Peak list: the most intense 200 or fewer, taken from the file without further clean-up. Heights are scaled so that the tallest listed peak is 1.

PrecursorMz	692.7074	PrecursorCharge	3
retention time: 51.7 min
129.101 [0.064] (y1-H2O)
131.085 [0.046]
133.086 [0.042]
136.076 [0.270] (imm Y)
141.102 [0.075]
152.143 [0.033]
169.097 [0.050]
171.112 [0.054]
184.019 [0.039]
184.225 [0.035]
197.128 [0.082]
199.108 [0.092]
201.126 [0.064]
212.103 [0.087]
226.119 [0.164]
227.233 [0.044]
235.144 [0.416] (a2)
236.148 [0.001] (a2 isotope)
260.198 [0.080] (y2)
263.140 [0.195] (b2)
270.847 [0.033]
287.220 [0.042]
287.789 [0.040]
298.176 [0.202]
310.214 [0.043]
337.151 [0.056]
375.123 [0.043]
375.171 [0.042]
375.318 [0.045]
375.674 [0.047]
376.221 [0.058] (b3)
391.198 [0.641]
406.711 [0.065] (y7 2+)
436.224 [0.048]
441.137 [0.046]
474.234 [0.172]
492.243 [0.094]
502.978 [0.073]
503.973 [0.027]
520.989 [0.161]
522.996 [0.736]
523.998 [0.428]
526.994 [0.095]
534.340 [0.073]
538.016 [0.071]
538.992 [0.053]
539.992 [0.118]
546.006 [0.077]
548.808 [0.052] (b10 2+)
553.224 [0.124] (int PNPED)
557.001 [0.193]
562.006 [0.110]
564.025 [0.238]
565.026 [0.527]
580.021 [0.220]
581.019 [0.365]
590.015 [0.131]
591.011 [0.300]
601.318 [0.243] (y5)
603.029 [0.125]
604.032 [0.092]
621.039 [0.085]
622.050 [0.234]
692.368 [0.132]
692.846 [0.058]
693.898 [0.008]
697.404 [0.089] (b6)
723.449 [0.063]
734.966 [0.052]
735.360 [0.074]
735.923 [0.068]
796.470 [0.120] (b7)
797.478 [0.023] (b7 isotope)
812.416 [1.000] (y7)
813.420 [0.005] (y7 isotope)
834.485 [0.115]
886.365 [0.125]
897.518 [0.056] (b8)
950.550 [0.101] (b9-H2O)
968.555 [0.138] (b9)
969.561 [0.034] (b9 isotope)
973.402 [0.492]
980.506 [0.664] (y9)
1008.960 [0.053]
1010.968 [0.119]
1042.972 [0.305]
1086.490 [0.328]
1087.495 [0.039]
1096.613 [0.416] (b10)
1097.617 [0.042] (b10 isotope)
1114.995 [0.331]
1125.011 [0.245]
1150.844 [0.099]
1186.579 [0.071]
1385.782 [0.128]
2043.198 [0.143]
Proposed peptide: YVILAHVTAQPAPNPEDLK
Estimated probability: 99%
Molecular formula: C95H150N24O28; Monoisotopic mass: 2075.1051 Da; Observed mass: 2075.100 Da

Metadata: The sample material stems from Homo sapiens. These are peptides measured without any protease digest.